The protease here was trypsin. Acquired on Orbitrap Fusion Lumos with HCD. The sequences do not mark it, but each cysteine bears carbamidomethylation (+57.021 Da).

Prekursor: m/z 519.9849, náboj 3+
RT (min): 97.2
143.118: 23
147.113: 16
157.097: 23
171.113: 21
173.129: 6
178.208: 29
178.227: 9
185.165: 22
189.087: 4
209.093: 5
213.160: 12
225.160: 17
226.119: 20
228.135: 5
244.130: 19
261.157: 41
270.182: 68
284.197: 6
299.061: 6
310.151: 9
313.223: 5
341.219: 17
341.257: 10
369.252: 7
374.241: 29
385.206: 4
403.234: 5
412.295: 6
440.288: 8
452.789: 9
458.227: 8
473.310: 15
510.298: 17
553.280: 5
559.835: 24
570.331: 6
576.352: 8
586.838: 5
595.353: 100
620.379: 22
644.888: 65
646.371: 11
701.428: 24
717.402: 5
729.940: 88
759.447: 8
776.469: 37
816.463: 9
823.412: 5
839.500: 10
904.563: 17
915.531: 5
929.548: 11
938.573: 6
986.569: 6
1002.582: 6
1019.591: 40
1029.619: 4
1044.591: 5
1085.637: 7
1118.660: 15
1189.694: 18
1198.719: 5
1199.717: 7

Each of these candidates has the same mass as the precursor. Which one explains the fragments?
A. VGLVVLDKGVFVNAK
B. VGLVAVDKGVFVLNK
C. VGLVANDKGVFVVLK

B

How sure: 99%
Explained peaks: 143.118: internal GL-28, 147.113: y1, 157.097: b2, 171.113: internal GL, 185.165: internal LV-28, 213.160: internal LV, 228.135: internal LN, 244.130: y2-17, 261.157: y2, 270.182: b3, 284.197: internal LVA, 341.219: internal GLVA, 341.257: a4, 369.252: b4, 374.241: y3, 385.206: internal VAVD, 403.234: internal GVFV, 412.295: a5, 440.288: b5, 452.789: y8(2+), 473.310: y4, 510.298: y9(2+), 559.835: y10(2+), 586.838: y11-17(2+), 595.353: y11(2+), 620.379: y5, 644.888: y12(2+), 701.428: y13(2+), 729.940: y14(2+), 759.447: y7-17, 776.469: y7, 839.500: b9, 904.563: y8, 938.573: b10, 1019.591: y9, 1085.637: b11, 1118.660: y10, 1189.694: y11